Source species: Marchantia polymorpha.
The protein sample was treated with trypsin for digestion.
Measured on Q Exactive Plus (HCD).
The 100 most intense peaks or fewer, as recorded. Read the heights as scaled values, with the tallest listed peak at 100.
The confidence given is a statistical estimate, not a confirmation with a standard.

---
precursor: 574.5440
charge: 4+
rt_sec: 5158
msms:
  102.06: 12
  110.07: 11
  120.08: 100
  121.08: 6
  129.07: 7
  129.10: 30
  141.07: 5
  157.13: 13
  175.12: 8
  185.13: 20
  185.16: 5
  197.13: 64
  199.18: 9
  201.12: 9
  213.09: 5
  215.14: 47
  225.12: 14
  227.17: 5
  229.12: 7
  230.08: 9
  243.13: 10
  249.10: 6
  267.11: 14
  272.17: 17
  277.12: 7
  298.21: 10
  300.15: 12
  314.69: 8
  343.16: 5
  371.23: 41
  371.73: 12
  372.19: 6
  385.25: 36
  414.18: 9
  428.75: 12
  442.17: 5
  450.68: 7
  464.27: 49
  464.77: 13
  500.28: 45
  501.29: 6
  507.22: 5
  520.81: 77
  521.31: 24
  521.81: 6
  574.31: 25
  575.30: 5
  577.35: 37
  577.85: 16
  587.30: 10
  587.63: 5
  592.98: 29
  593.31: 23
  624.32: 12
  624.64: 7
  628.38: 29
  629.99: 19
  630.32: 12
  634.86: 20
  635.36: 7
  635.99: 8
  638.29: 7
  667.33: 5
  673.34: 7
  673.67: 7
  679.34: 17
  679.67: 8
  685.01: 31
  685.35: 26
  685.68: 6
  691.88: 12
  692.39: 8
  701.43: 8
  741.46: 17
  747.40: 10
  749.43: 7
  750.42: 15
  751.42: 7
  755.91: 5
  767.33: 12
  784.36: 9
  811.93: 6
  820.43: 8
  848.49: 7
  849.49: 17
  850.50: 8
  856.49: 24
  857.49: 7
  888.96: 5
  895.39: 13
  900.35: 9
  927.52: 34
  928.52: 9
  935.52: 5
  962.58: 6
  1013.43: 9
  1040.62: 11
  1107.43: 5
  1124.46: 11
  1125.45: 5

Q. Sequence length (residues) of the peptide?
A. Residue count: 19.

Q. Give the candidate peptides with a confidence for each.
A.
- ELFEHEQNDLLADLKDIPR	99%

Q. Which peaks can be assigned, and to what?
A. 175.12 (y1); 272.17 (y2); 385.25 (y3); 500.28 (y4); 628.38 (y5); 314.69 (y5(2+)); 741.46 (y6); 371.23 (y6(2+)); 856.49 (y7); 428.75 (y7(2+)); 927.52 (y8); 464.27 (y8(2+)); 520.81 (y9(2+)); 577.35 (y10(2+)); 634.86 (y11(2+)); 691.88 (y12(2+)); 755.91 (y13(2+)); 820.43 (y14(2+)); 888.96 (y15(2+)); 592.98 (y15(3+)); 635.99 (y16(3+)); 685.01 (y17(3+)); 243.13 (b2); 747.40 (y13-17(2+)); 811.93 (y14-17(2+)); 225.12 (b2-18); 372.19 (b3-18); 638.29 (b5-18); 767.33 (b6-18); 895.39 (b7-18); 1124.46 (b9-18); 102.06 (a1); 215.14 (a2); 157.13 (int LA-28); 185.13 (int LA); 199.18 (int LL-28); 201.12 (int DL-28); 227.17 (int LL); 229.12 (int DL); 230.08 (int ND); 249.10 (int EH-18); 267.11 (int EH); 277.12 (int FE); 298.21 (int LLA); 300.15 (int LAD); 343.16 (int NDL); 414.18 (int FEH); 110.07 (imm H); 120.08 (imm F); 121.08 (imm F 13C); 371.73 (y6(2+) 13C); 464.77 (y8(2+) 13C); 501.29 (y4 13C); 521.31 (y9(2+) 13C); 521.81 (y9(2+) 13C2); 577.85 (y10(2+) 13C); 593.31 (y15(3+) 13C); 635.36 (y11(2+) 13C); 685.35 (y17(3+) 13C); 685.68 (y17(3+) 13C2); 692.39 (y12(2+) 13C); 857.49 (y7 13C); 928.52 (y8 13C); 1125.45 (b9-18 13C)

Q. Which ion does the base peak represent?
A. m/z 120.08 is assigned as imm F, that is, the immonium ion of phenylalanine.

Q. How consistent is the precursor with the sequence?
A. The calculated value is m/z 574.5458, and the resulting error is -3.2 ppm.

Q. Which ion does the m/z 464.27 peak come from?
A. Peak m/z 464.27 -> y8(2+): the last 8 residues (ADLKDIPR), charge 2+.